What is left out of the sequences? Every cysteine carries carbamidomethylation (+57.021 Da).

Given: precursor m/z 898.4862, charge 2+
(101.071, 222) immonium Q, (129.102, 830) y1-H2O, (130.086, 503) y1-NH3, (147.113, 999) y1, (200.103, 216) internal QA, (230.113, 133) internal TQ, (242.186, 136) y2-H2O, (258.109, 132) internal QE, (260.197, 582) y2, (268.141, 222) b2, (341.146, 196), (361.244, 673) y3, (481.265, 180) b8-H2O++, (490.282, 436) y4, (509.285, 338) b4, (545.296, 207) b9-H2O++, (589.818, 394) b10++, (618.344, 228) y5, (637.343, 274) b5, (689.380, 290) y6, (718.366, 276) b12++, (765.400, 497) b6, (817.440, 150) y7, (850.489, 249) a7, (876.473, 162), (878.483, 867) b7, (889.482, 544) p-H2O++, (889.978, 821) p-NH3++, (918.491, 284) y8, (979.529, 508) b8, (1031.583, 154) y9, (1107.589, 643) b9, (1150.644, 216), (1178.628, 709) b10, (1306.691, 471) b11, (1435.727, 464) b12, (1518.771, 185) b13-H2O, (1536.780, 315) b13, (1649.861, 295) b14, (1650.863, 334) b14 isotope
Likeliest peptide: [-17.0265]-QRLQQQLTQAQETLK [0.99]
PTMs: cyclisation to pyroglutamate on the N-terminus
Bonds covered: 12 of 14
Source protein: Transducin beta-like protein 2 (TBL2, Q9Y4P3)
Protein positions: 426-440
Species: Homo sapiens

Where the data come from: Taxonomy: Homo sapiens. Protein reduced with 5 mM TCEP, alkylated with 50 mM iodoacetamide, trypsin digested (1:50, 16 h, 37 °C), C18 desalted, resuspended in 2% acetonitrile/0.1% formic acid; LC-MS/MS on Orbitrap Exploris 240. Protein cleavage by trypsin. The mass spectrometer used was Orbitrap Exploris 240, with HCD as the fragmentation method.